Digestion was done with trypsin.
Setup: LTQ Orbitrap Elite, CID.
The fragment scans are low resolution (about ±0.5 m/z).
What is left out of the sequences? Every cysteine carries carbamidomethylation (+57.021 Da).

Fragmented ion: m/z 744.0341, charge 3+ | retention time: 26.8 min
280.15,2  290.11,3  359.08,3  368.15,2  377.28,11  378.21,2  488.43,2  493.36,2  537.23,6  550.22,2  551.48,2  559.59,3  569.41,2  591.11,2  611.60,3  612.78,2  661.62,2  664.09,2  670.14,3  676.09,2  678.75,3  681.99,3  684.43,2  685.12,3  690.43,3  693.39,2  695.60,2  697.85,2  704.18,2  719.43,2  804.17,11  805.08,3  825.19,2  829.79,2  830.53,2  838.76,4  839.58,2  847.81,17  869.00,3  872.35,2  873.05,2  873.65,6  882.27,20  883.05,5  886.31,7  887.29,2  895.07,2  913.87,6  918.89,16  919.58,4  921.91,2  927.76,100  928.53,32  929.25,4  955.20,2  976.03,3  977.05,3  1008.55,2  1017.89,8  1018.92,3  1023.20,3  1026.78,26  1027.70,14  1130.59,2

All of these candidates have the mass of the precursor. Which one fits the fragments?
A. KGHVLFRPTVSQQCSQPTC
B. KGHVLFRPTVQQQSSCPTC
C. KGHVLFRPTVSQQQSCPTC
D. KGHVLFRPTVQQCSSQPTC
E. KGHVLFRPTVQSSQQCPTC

It is C, KGHVLFRPTVSQQQSCPTC. Matched b and y ions stand at 11 for A, 12 for B, 14 for C, 9 for D and 12 for E.

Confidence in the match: 99%
Peaks accounted for: 377.28 y3, 378.21 y3 iso1, 537.23 y4, 676.09 b12²⁺, 804.17 b14²⁺, 847.81 b15²⁺, 918.89 b16-H2O²⁺ or b16-NH3²⁺, 927.76 b16²⁺, 976.03 b17²⁺, 1017.89 b18-H2O²⁺, 1023.20 y17²⁺, 1026.78 b18²⁺